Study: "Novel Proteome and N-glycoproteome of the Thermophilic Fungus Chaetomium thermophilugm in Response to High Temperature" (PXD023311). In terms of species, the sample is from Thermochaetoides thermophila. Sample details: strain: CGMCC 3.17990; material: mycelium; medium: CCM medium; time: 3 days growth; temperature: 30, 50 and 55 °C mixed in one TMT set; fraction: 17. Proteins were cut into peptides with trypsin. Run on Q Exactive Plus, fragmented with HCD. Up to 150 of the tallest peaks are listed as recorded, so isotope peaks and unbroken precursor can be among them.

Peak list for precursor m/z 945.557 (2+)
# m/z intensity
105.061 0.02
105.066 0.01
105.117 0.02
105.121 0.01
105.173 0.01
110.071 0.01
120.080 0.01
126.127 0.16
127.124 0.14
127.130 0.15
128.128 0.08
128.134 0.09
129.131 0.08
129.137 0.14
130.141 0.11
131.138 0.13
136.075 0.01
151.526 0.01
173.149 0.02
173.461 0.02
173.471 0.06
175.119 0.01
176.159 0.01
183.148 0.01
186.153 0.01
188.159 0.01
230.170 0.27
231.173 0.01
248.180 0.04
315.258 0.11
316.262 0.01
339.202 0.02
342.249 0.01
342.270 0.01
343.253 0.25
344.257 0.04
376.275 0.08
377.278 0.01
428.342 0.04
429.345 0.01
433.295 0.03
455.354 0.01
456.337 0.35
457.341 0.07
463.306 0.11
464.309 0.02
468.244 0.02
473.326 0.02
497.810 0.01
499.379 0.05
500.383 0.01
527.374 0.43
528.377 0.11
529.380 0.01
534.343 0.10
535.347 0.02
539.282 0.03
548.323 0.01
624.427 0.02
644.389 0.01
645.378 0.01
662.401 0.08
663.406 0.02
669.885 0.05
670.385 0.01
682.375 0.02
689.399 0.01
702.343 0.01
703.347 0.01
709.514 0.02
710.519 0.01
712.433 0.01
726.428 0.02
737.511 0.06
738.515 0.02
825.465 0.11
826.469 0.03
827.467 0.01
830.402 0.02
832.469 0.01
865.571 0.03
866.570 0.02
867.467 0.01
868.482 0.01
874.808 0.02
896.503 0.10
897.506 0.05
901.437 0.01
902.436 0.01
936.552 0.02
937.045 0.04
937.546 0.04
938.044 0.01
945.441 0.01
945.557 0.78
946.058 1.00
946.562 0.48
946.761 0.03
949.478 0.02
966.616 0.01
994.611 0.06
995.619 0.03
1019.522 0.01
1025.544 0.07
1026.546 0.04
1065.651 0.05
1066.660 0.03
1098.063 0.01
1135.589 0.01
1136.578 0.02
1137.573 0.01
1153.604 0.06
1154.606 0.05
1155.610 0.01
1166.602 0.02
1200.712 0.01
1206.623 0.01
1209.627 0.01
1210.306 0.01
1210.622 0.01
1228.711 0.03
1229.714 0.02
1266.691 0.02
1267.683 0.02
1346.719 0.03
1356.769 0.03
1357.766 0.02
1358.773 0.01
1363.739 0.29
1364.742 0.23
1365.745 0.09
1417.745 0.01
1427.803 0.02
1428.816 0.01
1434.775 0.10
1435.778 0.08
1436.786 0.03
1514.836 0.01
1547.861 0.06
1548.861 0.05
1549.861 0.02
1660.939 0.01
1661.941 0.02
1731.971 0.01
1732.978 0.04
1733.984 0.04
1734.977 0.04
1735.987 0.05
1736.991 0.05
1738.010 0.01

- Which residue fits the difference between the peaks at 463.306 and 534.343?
  For a gap of 71.037, the match is alanine (A), with residue mass 71.037.

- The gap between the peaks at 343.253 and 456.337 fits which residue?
  A residue mass of 113.084, that of leucine or isoleucine (L/I), matches the observed gap of 113.084.

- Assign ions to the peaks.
  126.13 tag reporter, 127.12 tag reporter, 127.13 tag reporter, 128.13 tag reporter, 128.13 tag reporter, 129.13 tag reporter, 129.14 tag reporter, 130.14 tag reporter, 131.14 tag reporter, 136.08 imm Y, 230.17 tag ion, 231.17 tag ion isotope, 315.26 a1, 316.26 a1 isotope, 339.20 internal PIQ, 343.25 b1, 344.26 b1 isotope, 376.28 y1, 377.28 y1 isotope, 428.34 a2, 429.35 a2 isotope, 456.34 b2, 457.34 b2 isotope, 463.31 y2, 464.31 y2 isotope, 468.24 internal PIQE, 499.38 a3, 500.38 a3 isotope, 527.37 b3, 528.38 b3 isotope, 529.38 b3 2nd isotope, 534.34 y3, 535.35 y3 isotope, 539.28 internal PIQEA, 624.43 b4, 644.39 y4-H2O, 645.38 y4-NH3, 662.40 y4, 663.41 y4 isotope, 682.38 y10 2+, 702.34 internal PIQEAY, 703.35 internal PIQEAY isotope, 709.51 a5, 710.52 a5 isotope, 737.51 b5, 738.52 b5 isotope, 825.47 y5, 826.47 y5 isotope, 827.47 y5 2nd isotope, 865.57 b6, 866.57 b6 isotope, 896.50 y6, 897.51 y6 isotope, 936.55 precursor-H2O 2+, 937.05 precursor-NH3 2+, 937.55 precursor-NH3 2+ isotope, 938.04 precursor-NH3 2+ 2nd isotope, 945.56 precursor 2+, 946.06 precursor 2+ isotope, 946.56 precursor 2+ 2nd isotope, 966.62 a7, 994.61 b7, 995.62 b7 isotope, 1025.54 y7, 1026.55 y7 isotope, 1065.65 b8, 1066.66 b8 isotope, 1135.59 y8-H2O, 1136.58 y8-NH3, 1137.57 y8-NH3 isotope, 1153.60 y8, 1154.61 y8 isotope, 1155.61 y8 2nd isotope, 1200.71 a9, 1228.71 b9, 1229.71 b9 isotope, 1266.69 y9, 1267.68 y9 isotope, 1346.72 y10-NH3, 1356.77 b10, 1357.77 b10 isotope, 1358.77 b10 2nd isotope, 1363.74 y10, 1364.74 y10 isotope, 1365.75 y10 2nd isotope, 1417.75 y11-NH3, 1427.80 b11, 1428.82 b11 isotope, 1434.78 y11, 1435.78 y11 isotope, 1436.79 y11 2nd isotope, 1514.84 b12, 1547.86 y12, 1548.86 y12 isotope, 1549.86 y12 2nd isotope

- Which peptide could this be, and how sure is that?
  (tmt)-LLAPIQEAYQASK(tmt)
How sure: confident, 99%

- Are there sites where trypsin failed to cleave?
  Missed sites: 0.